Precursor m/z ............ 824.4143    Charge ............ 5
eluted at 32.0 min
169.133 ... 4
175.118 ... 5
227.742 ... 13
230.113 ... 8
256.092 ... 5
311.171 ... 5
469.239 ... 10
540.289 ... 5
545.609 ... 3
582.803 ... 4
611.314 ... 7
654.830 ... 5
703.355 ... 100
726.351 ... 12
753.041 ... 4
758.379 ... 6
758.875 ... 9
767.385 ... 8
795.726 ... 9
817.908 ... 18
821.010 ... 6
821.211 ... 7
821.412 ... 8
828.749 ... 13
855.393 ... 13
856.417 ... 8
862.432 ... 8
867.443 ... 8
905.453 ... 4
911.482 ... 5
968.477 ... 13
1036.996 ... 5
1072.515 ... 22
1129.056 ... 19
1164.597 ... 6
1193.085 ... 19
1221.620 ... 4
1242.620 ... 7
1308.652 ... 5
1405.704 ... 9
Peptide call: DTGLGEKPLPADATEQGHPSAAIQVTQPSGPVLEGEHVER, probable
Elemental formula: C176H281N51O63
Precursor mass error: -0.0 ppm
Cleavages seen: 16 of 39
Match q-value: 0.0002
Neutral mass: 4117.035 Da
Annotated peaks:
169.133 ... 4 [?]
175.118 ... 5 [y1]
227.742 ... 13 [?]
230.113 ... 8 [int. TQ]
256.092 ... 5 [b3-18]
311.171 ... 5 [?]
469.239 ... 10 [y13^3]
540.289 ... 5 [y4]
545.609 ... 3 [y15^3]
582.803 ... 4 [y10^2]
611.314 ... 7 [y11^2]
654.830 ... 5 [y12^2]
703.355 ... 100 [y13^2]
726.351 ... 12 [y6]
753.041 ... 4 [b23^3]
758.379 ... 6 [y14-18^2]
758.875 ... 9 [y14-17^2]
767.385 ... 8 [y14^2]
795.726 ... 9 [b24^3]
817.908 ... 18 [y15^2]
821.010 ... 6 [precursor-17^5]
821.211 ... 7 [precursor-17^5+i]
821.412 ... 8 [precursor-17^5+2i]
828.749 ... 13 [b25^3]
855.393 ... 13 [y7]
856.417 ... 8 [?]
862.432 ... 8 [b26^3]
867.443 ... 8 [y16^2]
905.453 ... 4 [?]
911.482 ... 5 [b9]
968.477 ... 13 [y8]
1036.996 ... 5 [b21^2]
1072.515 ... 22 [b22^2]
1129.056 ... 19 [b23^2]
1164.597 ... 6 [y10]
1193.085 ... 19 [b24^2]
1221.620 ... 4 [y11]
1242.620 ... 7 [b25^2]
1308.652 ... 5 [y12]
1405.704 ... 9 [y13]

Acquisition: The proteins underwent trypsin digestion. Precursor fragmentation: HCD.